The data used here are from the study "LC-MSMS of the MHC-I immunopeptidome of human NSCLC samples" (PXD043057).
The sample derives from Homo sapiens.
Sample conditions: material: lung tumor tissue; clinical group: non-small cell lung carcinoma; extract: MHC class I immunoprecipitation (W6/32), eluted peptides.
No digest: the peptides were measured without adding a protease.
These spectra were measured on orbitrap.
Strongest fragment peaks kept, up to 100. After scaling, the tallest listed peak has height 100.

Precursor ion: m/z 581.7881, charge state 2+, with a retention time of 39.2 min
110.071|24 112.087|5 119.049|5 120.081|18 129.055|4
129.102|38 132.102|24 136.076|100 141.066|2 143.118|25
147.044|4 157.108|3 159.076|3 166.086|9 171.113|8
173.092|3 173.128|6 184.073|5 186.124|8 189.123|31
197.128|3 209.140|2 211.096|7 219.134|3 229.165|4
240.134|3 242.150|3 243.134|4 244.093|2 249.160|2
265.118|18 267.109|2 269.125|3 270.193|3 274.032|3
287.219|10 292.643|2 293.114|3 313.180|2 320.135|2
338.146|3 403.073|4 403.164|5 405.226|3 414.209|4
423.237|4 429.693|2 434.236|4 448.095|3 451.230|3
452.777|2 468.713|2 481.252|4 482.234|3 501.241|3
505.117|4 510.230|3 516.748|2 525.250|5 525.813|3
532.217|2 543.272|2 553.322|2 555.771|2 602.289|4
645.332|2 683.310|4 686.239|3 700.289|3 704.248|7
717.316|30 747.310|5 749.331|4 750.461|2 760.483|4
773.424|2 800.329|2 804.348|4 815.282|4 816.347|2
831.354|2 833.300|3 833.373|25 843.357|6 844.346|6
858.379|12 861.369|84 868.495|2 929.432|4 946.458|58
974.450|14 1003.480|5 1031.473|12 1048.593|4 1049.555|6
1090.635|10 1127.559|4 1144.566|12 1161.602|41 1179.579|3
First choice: REQSTDSGLGL
Confidence: confident
Competing matches: -
Mass error: -0.8 ppm | From protein: WW domain-containing transcription regulator protein 1 (WWTR1, Q9GZV5) | Species: Homo sapiens | Neutral mass: 1161.562 Da | Order taken from the database: R1-Q3
Fragment annotation: 861.369 -> b8, 946.458 -> a9, 189.123 -> y2, 717.316 -> b6, 833.373 -> a8, 132.102 -> y1, 974.450 -> b9, 1031.473 -> b10, 171.113 -> y2-18, 843.357 -> b8-18, 844.346 -> b8-17, 1003.480 -> a10, 112.087 -> imm(R-17), 804.348 -> b7, 602.289 -> b5, 414.209 -> b3, 700.289 -> b6-17, 269.125 -> b2-17, 501.241 -> b4, 292.643 -> b5-18^2, 543.272 -> y6-18